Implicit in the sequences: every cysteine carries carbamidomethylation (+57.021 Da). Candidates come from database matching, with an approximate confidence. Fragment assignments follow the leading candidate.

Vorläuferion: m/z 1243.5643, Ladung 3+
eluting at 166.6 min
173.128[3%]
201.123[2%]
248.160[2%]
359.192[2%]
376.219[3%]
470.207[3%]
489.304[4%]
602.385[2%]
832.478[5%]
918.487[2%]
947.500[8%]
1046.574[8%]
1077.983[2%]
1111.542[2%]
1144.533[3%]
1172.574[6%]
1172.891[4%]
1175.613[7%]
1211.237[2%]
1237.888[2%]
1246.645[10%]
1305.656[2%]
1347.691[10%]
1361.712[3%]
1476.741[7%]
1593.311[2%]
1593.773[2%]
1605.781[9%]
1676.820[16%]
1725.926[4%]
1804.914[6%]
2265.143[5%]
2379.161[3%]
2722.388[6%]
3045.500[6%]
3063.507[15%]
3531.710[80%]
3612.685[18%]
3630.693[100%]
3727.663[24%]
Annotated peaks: y2 +TK 248.160; y3 +Q 376.219; y4 +L 489.304; y5 +L 602.385; y7 +ET 832.478; y8 +D 947.500; y9 +V 1046.574; y10 +E 1175.613; y11 +A 1246.645; y12 +T 1347.691; y13 +E 1476.741; y14 +E 1605.781; y15 +A 1676.820; y16 +K 1804.914; y20 2265.143; y24 2722.388; y24(2+) 1361.712; y27 +PED 3063.507; b2 +SL 201.123; y3-NH3 359.192; y27-H2O 3045.500; b19-H3PO4(2+) 1077.983; a2 173.128; p-NH3(3+) 1237.888
Possible sequences:
* SLMS(ph)S(ph)PEDLTKDFEALKAEETAEVDETLLQTK | likely
* S(ph)LMSS(ph)PEDLTKDFEALKAEETAEVDETLLQTK | long shot
Positional isomers that this scan does not fully resolve.
Source protein: Microtubule-associated protein 1B-like (LOC113049537, A0A6P6K7B5)
Location: 828-859
Neutral mass: 3727.671 Da

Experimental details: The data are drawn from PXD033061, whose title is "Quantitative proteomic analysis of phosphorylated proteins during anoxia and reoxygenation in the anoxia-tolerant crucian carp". organism=Carassius carassius. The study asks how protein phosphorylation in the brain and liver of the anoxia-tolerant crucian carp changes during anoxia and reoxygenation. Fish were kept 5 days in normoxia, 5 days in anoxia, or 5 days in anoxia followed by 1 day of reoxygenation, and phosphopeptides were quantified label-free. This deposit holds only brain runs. Recorded for this sample: material: brain; extract: phosphopeptides (TiO2 enrichment). Enzymatic digestion was performed using trypsin. Which instrument? Q Exactive.